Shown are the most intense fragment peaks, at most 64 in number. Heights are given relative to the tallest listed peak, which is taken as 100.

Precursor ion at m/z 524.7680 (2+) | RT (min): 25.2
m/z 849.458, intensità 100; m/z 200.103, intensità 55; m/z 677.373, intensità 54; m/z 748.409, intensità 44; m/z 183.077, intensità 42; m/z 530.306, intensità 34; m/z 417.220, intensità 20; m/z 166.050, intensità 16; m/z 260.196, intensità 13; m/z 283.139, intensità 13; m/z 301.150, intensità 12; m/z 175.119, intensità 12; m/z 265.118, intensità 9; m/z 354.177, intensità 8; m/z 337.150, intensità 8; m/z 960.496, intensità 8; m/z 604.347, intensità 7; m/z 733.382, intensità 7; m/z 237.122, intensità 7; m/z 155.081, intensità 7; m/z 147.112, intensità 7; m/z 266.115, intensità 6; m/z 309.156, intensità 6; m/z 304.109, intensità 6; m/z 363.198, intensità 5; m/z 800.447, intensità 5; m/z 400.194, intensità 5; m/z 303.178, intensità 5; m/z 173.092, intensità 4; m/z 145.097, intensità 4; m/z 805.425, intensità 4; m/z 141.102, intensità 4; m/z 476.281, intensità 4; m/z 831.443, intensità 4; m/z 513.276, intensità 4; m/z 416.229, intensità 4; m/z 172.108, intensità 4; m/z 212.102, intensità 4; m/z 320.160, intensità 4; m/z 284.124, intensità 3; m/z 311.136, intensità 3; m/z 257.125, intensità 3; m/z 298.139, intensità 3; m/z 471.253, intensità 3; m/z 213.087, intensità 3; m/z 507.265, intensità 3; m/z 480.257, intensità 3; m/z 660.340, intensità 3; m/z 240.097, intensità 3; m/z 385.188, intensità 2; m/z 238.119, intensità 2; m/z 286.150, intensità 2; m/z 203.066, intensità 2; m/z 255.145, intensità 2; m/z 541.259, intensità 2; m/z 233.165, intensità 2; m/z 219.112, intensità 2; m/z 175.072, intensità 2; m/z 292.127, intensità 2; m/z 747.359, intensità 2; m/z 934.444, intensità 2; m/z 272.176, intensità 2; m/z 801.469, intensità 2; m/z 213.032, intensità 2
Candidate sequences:
  DSLEQISTR (fairly confident)
Calculated monoisotopic mass: 1047.5197 Da | Error: +1.7 ppm | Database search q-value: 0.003 | Species: Bos taurus | Order not fixed by the main ion series: D1-S2, S7-T8
Ions assigned:
mz,ion
175.12,y1
604.35,y5
733.38,y6
363.20,y3
476.28,y4
298.14,b3-H2O
203.07,b2
175.07,a2
Looks chimeric with: AQTAFLNQR (2+), giving b2 200.10, b3 301.15, y2 303.18, y3 417.22, y4 530.31, y5 677.37, y6 748.41, y7 849.46

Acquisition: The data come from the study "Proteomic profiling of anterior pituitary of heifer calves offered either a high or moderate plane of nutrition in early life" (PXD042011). Source species: Bos taurus. The sample: material: anterior pituitary; treatment: high plane of nutrition; time: 21 weeks of age. Protease: trypsin. The spectra come from Q Exactive HF, and fragmentation was by HCD.